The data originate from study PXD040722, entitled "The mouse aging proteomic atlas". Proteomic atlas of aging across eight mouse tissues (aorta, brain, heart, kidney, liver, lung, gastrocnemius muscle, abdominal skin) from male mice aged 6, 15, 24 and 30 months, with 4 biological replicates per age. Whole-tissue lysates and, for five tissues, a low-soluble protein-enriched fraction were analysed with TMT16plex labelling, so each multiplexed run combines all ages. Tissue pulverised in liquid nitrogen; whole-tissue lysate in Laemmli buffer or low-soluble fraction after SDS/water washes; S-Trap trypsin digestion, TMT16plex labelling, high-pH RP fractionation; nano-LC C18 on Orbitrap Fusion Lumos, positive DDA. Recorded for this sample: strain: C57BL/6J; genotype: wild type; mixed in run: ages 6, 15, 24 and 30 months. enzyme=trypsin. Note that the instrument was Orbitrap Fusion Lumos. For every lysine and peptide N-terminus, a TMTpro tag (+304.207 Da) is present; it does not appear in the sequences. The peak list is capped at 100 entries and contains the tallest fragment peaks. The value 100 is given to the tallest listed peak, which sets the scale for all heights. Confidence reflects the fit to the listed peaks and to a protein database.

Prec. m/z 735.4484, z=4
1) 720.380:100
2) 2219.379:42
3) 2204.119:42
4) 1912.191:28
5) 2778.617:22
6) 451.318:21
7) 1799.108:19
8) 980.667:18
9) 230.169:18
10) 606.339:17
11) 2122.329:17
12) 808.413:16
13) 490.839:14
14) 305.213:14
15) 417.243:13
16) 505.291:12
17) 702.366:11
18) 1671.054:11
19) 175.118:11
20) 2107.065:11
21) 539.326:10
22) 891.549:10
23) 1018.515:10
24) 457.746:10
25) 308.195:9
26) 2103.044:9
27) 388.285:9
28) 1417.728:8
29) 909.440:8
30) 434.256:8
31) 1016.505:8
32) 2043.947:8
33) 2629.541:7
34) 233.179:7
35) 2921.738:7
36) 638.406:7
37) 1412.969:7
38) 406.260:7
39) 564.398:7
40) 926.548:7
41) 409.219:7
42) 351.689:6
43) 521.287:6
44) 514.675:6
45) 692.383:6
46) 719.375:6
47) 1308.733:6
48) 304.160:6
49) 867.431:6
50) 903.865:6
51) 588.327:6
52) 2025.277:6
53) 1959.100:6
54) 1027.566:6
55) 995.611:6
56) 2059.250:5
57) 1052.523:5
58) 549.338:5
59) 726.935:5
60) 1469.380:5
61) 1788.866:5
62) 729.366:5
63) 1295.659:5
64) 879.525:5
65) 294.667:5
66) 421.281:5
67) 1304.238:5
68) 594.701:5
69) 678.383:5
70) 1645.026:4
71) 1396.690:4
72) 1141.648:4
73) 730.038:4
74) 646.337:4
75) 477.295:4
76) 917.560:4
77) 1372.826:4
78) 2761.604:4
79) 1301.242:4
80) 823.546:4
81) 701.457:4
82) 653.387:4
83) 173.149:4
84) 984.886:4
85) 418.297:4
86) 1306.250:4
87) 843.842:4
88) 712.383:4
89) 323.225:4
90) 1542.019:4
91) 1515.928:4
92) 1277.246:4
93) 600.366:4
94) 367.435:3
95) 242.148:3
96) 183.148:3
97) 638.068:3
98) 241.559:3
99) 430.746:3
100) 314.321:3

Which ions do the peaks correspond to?
451.318 y(1), 980.667 y(3), 490.839 y(3)++, 1412.969 y(4), 1542.019 y(5), 514.675 y(5)+++, 1671.054 y(6), 1799.108 y(7), 1912.191 y(8), 638.068 y(8)+++, 2025.277 y(9), 2122.329 y(10), 2219.379 y(11), 434.256 b(1), 505.291 b(2), 606.339 b(3), 720.380 b(4), 1027.566 b(7), 1959.100 b(12), 891.549 y(7)-NH3++, 588.327 b(3)-H2O, 702.366 b(4)-H2O, 406.260 a(1), 477.295 a(2), 692.383 a(4), 242.148 int. IQ, 308.195 int. PPI, 421.281 int. PPII, 549.338 int. PPIIQ, 305.213 whole tag

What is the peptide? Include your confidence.
EATNPPIIQEEKPKK (prob. 0.99)

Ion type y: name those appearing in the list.
y1, y3, y4, y5, y6, y7, y8, y9, y10 and y11.